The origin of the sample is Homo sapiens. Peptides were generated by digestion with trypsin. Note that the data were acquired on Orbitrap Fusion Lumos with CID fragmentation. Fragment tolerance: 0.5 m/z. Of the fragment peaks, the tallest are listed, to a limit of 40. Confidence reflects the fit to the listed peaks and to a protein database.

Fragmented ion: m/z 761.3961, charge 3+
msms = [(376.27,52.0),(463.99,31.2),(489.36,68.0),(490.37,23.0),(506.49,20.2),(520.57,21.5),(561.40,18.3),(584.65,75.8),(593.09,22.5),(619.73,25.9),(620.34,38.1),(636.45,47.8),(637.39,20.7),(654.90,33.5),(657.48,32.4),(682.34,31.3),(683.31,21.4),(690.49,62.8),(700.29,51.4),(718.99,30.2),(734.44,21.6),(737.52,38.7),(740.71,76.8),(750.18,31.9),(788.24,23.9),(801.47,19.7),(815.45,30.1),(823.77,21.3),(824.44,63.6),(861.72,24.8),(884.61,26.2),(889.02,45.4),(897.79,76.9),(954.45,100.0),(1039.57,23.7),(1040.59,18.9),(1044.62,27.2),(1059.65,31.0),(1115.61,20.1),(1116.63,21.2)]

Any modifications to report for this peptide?
Affirmative: a TMT 6/10/11-plex tag on the N-terminus, carbamidomethylation on C10, oxidation on M11 and a TMT 6/10/11-plex tag on K15.

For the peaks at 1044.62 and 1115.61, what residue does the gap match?
The distance between the peaks is 70.99, which fits the residue mass of alanine (A), 71.04.

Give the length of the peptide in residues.
It has 15 residues.

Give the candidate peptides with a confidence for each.
(tmt)-EHGEPFIQAC(cam)M(ox)TFLK(tmt)
P(correct): 99%
Alternatives: nothing close

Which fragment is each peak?
954.45 b14 2+, 897.79 b13 2+, 584.65 b8 2+, 489.36 y2, 376.27 y1, 700.29 b10 2+, 636.45 y3, 737.52 y4, 682.34 b4, 463.99 b6 2+, 1044.62 y6, 884.61 y5, 619.73 b9 2+, 1039.57 b7, 490.37 y2 isotope, 520.57 b7 2+, 823.77 b12 2+, 637.39 y3 isotope, 1115.61 y7, 1040.59 b7 isotope